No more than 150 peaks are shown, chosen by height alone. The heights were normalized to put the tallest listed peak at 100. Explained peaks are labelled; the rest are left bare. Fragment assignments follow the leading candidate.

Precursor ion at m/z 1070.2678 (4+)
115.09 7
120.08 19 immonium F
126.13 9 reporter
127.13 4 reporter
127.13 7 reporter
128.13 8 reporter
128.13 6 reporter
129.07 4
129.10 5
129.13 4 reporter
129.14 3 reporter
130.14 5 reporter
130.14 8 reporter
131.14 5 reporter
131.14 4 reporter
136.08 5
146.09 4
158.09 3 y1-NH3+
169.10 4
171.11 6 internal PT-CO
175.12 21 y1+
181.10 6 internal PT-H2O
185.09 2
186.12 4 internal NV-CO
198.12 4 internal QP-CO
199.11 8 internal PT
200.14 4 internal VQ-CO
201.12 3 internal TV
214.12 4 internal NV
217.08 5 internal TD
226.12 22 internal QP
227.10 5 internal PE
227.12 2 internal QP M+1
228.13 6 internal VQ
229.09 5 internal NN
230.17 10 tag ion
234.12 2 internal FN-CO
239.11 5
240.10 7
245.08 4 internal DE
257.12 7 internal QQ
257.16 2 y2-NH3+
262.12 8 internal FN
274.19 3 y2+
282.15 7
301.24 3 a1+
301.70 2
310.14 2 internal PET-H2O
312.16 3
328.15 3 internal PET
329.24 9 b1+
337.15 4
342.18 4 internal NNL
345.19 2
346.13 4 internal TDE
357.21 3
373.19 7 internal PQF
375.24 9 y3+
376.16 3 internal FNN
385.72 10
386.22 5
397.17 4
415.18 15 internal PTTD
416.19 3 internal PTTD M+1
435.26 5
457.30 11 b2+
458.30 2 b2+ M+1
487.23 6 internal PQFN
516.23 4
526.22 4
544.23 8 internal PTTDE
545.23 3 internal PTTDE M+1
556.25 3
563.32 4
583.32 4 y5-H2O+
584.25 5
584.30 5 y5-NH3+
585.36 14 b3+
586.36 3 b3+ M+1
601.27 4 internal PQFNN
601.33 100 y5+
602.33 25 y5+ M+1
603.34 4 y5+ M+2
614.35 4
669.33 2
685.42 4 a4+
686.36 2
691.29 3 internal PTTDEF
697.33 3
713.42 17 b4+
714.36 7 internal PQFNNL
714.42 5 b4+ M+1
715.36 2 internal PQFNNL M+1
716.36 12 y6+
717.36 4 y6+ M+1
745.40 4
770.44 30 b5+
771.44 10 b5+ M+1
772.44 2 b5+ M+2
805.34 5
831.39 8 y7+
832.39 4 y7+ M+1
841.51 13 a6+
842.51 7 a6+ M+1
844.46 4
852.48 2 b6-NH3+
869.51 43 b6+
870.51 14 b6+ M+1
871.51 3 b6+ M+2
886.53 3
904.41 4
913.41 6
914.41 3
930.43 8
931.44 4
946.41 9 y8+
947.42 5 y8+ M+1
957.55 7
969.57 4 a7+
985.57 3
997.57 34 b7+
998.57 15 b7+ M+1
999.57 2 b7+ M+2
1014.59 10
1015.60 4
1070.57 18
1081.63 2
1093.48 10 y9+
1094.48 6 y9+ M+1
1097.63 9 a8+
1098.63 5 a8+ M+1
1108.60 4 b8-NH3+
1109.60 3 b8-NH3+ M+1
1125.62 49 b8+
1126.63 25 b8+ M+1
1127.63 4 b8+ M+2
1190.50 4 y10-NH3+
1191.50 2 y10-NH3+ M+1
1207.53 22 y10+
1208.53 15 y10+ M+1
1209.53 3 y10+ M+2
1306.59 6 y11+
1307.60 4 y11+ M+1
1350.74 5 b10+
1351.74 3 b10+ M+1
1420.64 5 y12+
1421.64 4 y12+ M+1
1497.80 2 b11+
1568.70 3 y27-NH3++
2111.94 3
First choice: [TMT6plex]-VQQQGVQQPQFNNLTDIPTTDEFNVNFDDDPETVR
Assignment confidence: 99%
Modified residues: a TMT 6/10/11-plex tag on the N-terminus | Formula: C182[13C]4H282N49[15N]O66 | Share of listed intensity explained: 82% | Species: Drosophila melanogaster | Order not shown by the fragments: P9-Q10, N12-F23, P31-E32

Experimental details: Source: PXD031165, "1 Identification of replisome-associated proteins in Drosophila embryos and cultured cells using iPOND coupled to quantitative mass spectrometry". Derived from Drosophila melanogaster. Sample details: extract: iPOND streptavidin pull-down of EdU-labelled nascent chromatin; multiplexed conditions: EdU pulse and thymidine chase replicates. Enzymatic digestion was performed using trypsin. The technique used to fragment the peptides was HCD.